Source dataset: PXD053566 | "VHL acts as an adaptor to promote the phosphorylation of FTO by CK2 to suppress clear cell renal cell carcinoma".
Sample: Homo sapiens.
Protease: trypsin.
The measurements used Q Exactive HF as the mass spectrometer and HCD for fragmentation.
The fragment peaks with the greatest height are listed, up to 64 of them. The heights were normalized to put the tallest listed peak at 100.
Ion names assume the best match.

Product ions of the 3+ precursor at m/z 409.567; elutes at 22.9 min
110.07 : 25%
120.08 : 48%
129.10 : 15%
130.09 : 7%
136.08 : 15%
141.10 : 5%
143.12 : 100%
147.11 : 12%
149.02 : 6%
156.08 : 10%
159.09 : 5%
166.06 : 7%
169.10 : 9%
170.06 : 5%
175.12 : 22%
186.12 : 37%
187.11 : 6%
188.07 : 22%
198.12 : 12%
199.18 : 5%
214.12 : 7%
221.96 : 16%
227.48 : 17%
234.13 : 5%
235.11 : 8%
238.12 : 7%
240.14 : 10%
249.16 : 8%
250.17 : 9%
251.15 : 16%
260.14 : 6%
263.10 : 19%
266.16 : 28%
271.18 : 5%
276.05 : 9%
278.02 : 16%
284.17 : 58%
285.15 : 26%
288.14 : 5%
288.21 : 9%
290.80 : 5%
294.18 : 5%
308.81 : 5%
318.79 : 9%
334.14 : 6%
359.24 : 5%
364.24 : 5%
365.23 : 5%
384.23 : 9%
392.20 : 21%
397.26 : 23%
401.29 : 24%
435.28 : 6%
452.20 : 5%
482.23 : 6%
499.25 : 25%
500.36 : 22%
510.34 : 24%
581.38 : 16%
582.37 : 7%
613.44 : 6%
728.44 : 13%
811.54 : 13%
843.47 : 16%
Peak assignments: {"imm. H": 110.07, "imm. F": 120.08, "y1-H2O+": 129.10, "y1-NH3+": 130.09, "a1+": 143.12, "y1+": 147.11, "internal DF-CO": 235.11, "internal IH": 251.15, "internal DF": 263.10, "y2-H2O+": 266.16, "y2+": 284.17, "b2+": 285.15, "internal DFA": 334.14, "b3+": 384.23, "y3+": 397.26, "b4-NH3+": 482.23, "b4+": 499.25, "y4+": 510.34, "y5+": 581.38, "y6+": 728.44, "y7+": 843.47}
Interpretation: [Carbamidomethyl]-LNVDFALIHK
Confidence in the match: 75%
Precursor neutral mass: 1225.679 Da